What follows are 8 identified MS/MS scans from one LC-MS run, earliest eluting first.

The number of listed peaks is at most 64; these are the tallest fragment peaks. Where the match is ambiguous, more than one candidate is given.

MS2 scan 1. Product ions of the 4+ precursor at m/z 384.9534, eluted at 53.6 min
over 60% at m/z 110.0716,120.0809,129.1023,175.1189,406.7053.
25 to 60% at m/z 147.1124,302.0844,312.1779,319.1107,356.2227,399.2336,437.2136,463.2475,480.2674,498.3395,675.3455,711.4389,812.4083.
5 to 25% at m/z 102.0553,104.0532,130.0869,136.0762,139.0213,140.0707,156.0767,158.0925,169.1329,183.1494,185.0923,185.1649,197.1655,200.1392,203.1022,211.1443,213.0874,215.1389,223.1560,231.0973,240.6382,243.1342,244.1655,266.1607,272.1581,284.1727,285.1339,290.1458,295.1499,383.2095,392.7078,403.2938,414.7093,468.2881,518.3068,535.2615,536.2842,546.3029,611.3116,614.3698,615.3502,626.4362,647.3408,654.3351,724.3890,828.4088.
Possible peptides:
  RIEFEHIMPAHR with an M+1 precursor: 0.99
Modified residues: none
Observed mass: 1535.784 Da (M+1 peak)
Fragment annotation:
m/z 120.0809: imm. F
m/z 110.0716: imm. H
m/z 175.1189: y1
m/z 406.7053: b6 2+
m/z 480.2674: y4
m/z 312.1779: y2
m/z 675.3455: b5
m/z 812.4083: b6
m/z 399.2336: b3
m/z 463.2475: b7 2+
m/z 102.0553: imm. E
m/z 611.3116: y5
m/z 215.1389: internal IE-CO
m/z 546.3029: b4
m/z 243.1342: internal IE
m/z 104.0532: imm. M
m/z 158.0925: y1-NH3
m/z 240.6382: y4 2+
m/z 518.3068: a4
m/z 724.3890: y6
m/z 295.1499: y2-NH3

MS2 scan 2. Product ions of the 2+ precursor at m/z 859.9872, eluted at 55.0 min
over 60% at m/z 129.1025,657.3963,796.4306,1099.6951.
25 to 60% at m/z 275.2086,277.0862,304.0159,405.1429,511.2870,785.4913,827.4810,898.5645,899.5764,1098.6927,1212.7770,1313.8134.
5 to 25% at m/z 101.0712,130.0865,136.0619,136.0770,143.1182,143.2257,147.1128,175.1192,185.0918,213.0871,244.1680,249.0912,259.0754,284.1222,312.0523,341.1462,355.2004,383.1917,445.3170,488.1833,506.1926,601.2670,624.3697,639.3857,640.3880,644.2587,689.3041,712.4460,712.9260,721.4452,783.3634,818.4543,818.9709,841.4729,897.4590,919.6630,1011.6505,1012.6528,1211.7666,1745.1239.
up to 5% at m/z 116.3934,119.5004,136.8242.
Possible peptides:
  M(+15.99)EQTLSIIKPDAVKK with an M+2 precursor: 0.99
Modified residues: oxidation on M1
Taxon: Helicobacter cinaedi
Observed mass: 1717.960 Da (M+2 peak)
Fragment annotation:
m/z 129.1025: y1-H2O
m/z 657.3963: y6
m/z 1099.6951: y10 13C
m/z 405.1429: b3
m/z 1098.6927: y10
m/z 785.4913: y7
m/z 275.2086: y2
m/z 1212.7770: y11 13C
m/z 277.0862: b2
m/z 898.5645: y8
m/z 511.2870: internal PDAVK
m/z 488.1833: b4-H2O
m/z 383.1917: internal PDAV
m/z 1012.6528: y9 13C
m/z 341.1462: b3-CH4SO
m/z 506.1926: b4
m/z 1011.6505: y9
m/z 1211.7666: y11
m/z 249.0912: a2
m/z 147.1128: y1
m/z 601.2670: b5-H2O
m/z 213.0871: b2-CH4SO
m/z 284.1222: internal PDA
m/z 130.0865: y1-NH3
m/z 101.0712: imm. Q
m/z 445.3170: y4
m/z 640.3880: y6-H2O 13C
m/z 259.0754: b2-H2O
m/z 639.3857: y6-H2O

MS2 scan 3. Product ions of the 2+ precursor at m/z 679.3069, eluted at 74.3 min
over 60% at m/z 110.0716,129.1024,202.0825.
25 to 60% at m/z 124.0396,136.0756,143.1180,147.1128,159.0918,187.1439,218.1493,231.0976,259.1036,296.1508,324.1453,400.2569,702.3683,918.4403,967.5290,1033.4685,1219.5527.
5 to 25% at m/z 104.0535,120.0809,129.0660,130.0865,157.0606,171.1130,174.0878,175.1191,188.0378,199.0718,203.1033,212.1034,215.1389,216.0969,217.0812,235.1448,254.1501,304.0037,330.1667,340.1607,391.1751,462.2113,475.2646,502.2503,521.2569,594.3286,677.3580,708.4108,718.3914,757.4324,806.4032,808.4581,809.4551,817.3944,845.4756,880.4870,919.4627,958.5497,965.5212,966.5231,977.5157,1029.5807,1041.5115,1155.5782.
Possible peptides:
  HWDTDIWNNR with an M+1 precursor: 0.99
Modified residues: none
Observed mass: 1356.599 Da (M+1 peak)
Fragment annotation:
m/z 110.0716: imm. H
m/z 1033.4685: y8
m/z 296.1508: a2
m/z 159.0918: imm. W
m/z 1219.5527: y9
m/z 702.3683: y5
m/z 918.4403: y7
m/z 324.1453: b2
m/z 175.1191: y1
m/z 330.1667: internal TDI
m/z 817.3944: y6

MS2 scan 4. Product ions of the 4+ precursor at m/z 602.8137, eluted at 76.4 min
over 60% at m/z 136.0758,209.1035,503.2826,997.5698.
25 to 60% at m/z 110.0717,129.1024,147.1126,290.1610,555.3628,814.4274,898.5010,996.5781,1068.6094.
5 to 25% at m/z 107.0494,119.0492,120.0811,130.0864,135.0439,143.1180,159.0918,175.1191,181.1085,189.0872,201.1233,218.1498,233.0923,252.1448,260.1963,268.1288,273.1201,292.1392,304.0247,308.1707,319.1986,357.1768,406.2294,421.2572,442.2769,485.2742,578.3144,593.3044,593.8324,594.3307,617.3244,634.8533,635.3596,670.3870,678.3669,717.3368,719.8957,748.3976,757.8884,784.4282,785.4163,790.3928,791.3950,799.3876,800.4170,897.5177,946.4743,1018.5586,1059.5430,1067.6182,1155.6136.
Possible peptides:
  IGNTLKEYVHLSTGNYNPSTAK with an M+1 precursor: 0.99
Modified residues: none
Taxon: Helicobacter cinaedi
Observed mass: 2407.226 Da (M+1 peak)
Fragment annotation:
m/z 136.0758: imm. Y
m/z 503.2826: y5
m/z 110.0717: imm. H
m/z 129.1024: y1-H2O
m/z 814.4274: b15 2+
m/z 147.1126: y1
m/z 578.3144: b10 2+
m/z 1018.5586: b9
m/z 252.1448: y5 2+
m/z 130.0864: y1-NH3
m/z 406.2294: y4
m/z 617.3244: y6
m/z 189.0872: internal ST
m/z 218.1498: y2
m/z 143.1180: a2
m/z 357.1768: internal PSTA
m/z 273.1201: internal GNT
m/z 748.3976: b14-H2O 2+
m/z 201.1233: y2-NH3
m/z 678.3669: b12 2+
m/z 319.1986: y3
m/z 268.1288: b3-NH3
m/z 1155.6136: b10
m/z 485.2742: y5-H2O
m/z 635.3596: b11 2+ 13C
m/z 634.8533: b11 2+

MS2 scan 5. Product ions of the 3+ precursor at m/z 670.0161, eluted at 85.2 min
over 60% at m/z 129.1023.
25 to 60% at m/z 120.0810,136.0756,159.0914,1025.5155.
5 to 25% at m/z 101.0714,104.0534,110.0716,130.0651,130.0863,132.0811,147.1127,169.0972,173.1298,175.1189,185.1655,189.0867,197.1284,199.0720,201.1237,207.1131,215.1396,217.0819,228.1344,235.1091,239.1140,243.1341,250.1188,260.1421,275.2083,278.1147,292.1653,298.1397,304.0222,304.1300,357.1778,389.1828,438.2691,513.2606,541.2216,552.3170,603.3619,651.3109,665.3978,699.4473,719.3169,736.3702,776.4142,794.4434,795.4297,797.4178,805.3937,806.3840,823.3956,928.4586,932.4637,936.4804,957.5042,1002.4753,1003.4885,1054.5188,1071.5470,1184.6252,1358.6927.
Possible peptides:
  MKEIFSSLNYELNYKK with an M+1 precursor: 0.99
Modified residues: none
Observed mass: 2007.026 Da (M+1 peak)
Fragment annotation:
m/z 129.1023: y1-H2O
m/z 136.0756: imm. Y
m/z 120.0810: imm. F
m/z 957.5042: y7
m/z 794.4434: y6
m/z 665.3978: y5
m/z 1071.5470: y8
m/z 147.1127: y1
m/z 389.1828: b3
m/z 823.3956: b7
m/z 552.3170: y4
m/z 1054.5188: y8-NH3
m/z 260.1421: b2
m/z 275.2083: y2
m/z 130.0863: y1-NH3
m/z 438.2691: y3
m/z 1358.6927: y11
m/z 805.3937: b7-H2O
m/z 806.3840: b7-NH3
m/z 104.0534: imm. M
m/z 357.1778: internal ELN
m/z 1184.6252: y9
m/z 736.3702: b6
m/z 936.4804: b8

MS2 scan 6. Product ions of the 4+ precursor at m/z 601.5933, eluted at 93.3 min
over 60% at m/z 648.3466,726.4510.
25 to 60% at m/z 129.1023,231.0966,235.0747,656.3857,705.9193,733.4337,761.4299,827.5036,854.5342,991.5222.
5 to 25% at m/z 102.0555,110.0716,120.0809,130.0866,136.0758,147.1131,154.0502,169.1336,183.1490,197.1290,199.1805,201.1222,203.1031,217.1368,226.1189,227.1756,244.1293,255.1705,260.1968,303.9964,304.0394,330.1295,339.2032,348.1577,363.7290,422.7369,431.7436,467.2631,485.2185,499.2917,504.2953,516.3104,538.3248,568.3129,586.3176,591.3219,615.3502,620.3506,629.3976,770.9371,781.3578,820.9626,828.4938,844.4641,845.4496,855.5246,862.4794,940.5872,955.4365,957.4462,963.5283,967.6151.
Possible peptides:
  RLYASGITEVGADKLTPLQQLK with an M+2 precursor: 0.99
Modified residues: none
Taxon: Helicobacter cinaedi
Observed mass: 2402.344 Da (M+2 peak)
Fragment annotation:
m/z 648.3466: b6
m/z 726.4510: y6
m/z 129.1023: y1-H2O
m/z 761.4299: b7
m/z 733.4337: a7
m/z 827.5036: y7
m/z 991.5222: b9
m/z 656.3857: y12 2+
m/z 231.0966: internal TE
m/z 705.9193: y13 2+
m/z 136.0758: imm. Y
m/z 844.4641: b8-H2O
m/z 467.2631: internal PLQQ
m/z 203.1031: internal TE-CO
m/z 147.1131: y1
m/z 940.5872: y8
m/z 862.4794: b8
m/z 363.7290: y6 2+
m/z 431.7436: b8 2+
m/z 244.1293: internal DK
m/z 339.2032: internal PLQ
m/z 820.9626: y15 2+
m/z 130.0866: y1-NH3
m/z 620.3506: a6
m/z 504.2953: b4
m/z 963.5283: a9
m/z 591.3219: b5
m/z 260.1968: y2
m/z 102.0555: imm. E
m/z 499.2917: y4-NH3
m/z 516.3104: y4
m/z 422.7369: b8-H2O 2+
m/z 629.3976: y5
m/z 845.4496: b8-NH3

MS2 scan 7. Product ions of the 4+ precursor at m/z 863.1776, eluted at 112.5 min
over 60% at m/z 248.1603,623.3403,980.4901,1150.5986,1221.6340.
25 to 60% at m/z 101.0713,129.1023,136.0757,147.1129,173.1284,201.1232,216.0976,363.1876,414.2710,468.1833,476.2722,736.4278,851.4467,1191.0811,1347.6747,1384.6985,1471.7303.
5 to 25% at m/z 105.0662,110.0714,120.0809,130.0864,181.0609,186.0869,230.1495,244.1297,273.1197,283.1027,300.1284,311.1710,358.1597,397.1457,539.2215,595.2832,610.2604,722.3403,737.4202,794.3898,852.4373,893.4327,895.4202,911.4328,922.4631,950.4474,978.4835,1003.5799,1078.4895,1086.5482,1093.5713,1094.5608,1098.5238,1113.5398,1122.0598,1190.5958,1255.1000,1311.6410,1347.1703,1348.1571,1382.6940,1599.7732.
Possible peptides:
  ISQGNNAAAIEHAESLDKQSYAGLEDIFLDTK with an M+1 precursor: 0.95
Modified residues: none
Observed mass: 3448.681 Da (M+1 peak)
Fragment annotation:
m/z 1150.5986: y10
m/z 248.1603: y2
m/z 1221.6340: y11
m/z 623.3403: y5
m/z 980.4901: y8
m/z 173.1284: a2
m/z 101.0713: imm. Q
m/z 129.1023: y1-H2O
m/z 216.0976: internal SQ
m/z 363.1876: y3
m/z 851.4467: y7
m/z 736.4278: y6
m/z 1471.7303: y13
m/z 476.2722: y4
m/z 201.1232: b2
m/z 1347.6747: y24 2+ 13C
m/z 1384.6985: y12
m/z 147.1129: y1
m/z 136.0757: imm. Y
m/z 1093.5713: y9
m/z 922.4631: b10-H2O
m/z 311.1710: b3-H2O
m/z 1190.5958: y21 2+
m/z 120.0809: imm. F
m/z 1122.0598: y20 2+
m/z 1382.6940: y25 2+
m/z 110.0714: imm. H
m/z 1255.1000: y22 2+
m/z 1347.1703: y24 2+
m/z 300.1284: internal QGN
m/z 186.0869: internal QG
m/z 230.1495: y2-H2O
m/z 1086.5482: y19 2+
m/z 244.1297: internal DK
m/z 1311.6410: y23 2+
m/z 130.0864: y1-NH3
m/z 1113.5398: y20-NH3 2+
m/z 1599.7732: y14
m/z 273.1197: internal SQG
m/z 595.2832: b12-NH3 2+
m/z 358.1597: internal LED

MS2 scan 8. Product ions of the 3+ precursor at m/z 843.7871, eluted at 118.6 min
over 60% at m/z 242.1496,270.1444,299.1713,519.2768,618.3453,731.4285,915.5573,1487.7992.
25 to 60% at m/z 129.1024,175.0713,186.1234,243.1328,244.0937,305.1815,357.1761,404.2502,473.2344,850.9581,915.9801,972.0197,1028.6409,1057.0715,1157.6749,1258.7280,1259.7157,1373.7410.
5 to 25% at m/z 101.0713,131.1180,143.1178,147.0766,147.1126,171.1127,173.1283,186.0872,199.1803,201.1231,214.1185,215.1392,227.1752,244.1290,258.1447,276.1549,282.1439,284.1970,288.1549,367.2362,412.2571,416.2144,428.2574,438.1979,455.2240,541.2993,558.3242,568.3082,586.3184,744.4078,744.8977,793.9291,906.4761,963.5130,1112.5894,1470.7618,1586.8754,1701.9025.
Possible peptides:
  SSLQGILENVNDTEIALLVDKEK with an M+1 precursor: 0.99
Modified residues: none
Taxon: Helicobacter cinaedi
Observed mass: 2528.339 Da (M+1 peak)
Fragment annotation:
m/z 915.5573: y8
m/z 270.1444: b3-H2O
m/z 1487.7992: y13
m/z 618.3453: y5
m/z 731.4285: y6
m/z 242.1496: internal LQ
m/z 519.2768: y4
m/z 299.1713: internal LQG
m/z 972.0197: y17 2+
m/z 357.1761: internal LEN
m/z 1028.6409: y9
m/z 404.2502: y3
m/z 1258.7280: y11
m/z 243.1328: internal LE
m/z 1157.6749: y10
m/z 850.9581: y15 2+
m/z 1373.7410: y12
m/z 1057.0715: y19 2+
m/z 473.2344: b5
m/z 129.1024: y1-H2O
m/z 175.0713: b2
m/z 244.0937: internal EN
m/z 186.1234: internal NV-CO
m/z 101.0713: imm. Q
m/z 214.1185: internal NV
m/z 143.1178: internal GI-CO
m/z 288.1549: b3
m/z 186.0872: internal QG
m/z 455.2240: b5-H2O
m/z 1112.5894: y20-NH3 2+
m/z 276.1549: y2
m/z 147.1126: y1
m/z 171.1127: internal GI
m/z 906.4761: y16-H2O 2+
m/z 558.3242: a6
m/z 215.1392: internal LE-CO
m/z 744.4078: y13 2+
m/z 284.1970: internal GIL
m/z 1586.8754: y14
m/z 244.1290: internal DK
m/z 586.3184: b6
m/z 201.1231: internal SL
m/z 416.2144: b4
m/z 199.1803: internal IL-CO
m/z 147.0766: a2
m/z 1470.7618: y13-NH3
m/z 412.2571: internal LQGI
m/z 793.9291: y14 2+
m/z 568.3082: b6-H2O
m/z 258.1447: y2-H2O
m/z 963.5130: y17-NH3 2+
m/z 173.1283: internal SL-CO
m/z 227.1752: internal IL

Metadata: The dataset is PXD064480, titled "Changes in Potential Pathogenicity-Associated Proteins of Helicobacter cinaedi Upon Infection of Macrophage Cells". The origin of the sample is Helicobacter cinaedi CCUG 18818 = ATCC BAA-847. Proteome of Helicobacter cinaedi strain BAA-847 was profiled under standard culture conditions and after 24 h infection of M1-type macrophages derived from donor blood, to find proteins linked to pathogenicity and foam cell formation. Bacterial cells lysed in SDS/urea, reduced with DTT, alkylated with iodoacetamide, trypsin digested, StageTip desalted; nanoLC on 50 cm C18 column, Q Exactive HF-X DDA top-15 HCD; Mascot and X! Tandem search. Sample conditions: strain: ATCC BAA-847. The peptides come from proteins digested with trypsin.